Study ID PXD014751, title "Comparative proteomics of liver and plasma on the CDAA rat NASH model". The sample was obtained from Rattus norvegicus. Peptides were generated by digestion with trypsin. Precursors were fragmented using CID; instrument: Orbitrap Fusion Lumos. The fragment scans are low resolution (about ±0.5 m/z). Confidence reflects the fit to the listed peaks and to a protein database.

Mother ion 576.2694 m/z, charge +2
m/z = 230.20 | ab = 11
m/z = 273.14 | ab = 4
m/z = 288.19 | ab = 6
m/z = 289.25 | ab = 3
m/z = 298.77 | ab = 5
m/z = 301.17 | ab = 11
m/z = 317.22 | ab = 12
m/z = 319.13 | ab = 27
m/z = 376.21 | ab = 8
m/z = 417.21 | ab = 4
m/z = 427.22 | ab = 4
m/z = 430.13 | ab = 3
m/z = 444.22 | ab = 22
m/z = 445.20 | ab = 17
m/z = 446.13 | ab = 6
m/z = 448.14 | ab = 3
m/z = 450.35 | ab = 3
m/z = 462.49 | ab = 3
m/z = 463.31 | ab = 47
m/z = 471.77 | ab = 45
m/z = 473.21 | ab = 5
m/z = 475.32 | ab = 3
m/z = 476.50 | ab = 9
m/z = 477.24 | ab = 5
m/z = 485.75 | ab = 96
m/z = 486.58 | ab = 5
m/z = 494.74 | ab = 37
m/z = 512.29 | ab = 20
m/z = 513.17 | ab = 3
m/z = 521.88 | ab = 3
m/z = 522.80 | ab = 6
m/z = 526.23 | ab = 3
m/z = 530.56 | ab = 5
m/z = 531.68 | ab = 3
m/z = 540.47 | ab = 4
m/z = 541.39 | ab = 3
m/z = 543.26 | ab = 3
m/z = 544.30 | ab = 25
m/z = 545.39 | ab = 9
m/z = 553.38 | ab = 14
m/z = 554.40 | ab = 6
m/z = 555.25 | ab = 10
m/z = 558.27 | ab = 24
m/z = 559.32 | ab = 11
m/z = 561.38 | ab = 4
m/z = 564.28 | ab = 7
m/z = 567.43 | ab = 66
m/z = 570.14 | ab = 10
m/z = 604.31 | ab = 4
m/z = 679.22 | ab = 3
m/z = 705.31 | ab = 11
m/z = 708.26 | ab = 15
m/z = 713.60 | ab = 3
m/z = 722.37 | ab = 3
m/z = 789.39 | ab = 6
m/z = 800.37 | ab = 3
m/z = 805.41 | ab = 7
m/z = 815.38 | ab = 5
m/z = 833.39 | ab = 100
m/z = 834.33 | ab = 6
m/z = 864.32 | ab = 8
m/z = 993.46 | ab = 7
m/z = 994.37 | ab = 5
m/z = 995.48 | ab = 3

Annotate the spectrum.
y2 +HY at 319.13, y5 +C(cam)TQ at 708.26, b2 +(tmt)-VD at 444.22, b3 +C(cam) at 604.31, b4 +T at 705.31, b5 +Q at 833.39, b6(2+) +H at 485.75, y3-17 at 430.13, b5-18 at 815.38, a1 or y2-18 at 301.17, parent-18(2+) at 567.43, b5 M+1 at 834.33

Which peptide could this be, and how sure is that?
1) (tmt)-VDC(cam)TQHY 0.95

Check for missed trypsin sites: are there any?
Count: 0.

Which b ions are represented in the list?
b2, b3, b4, b5 and b6.

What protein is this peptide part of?
protein disulfide-isomerase (Txndc5, A0ABK0M279), residues 246 to 252.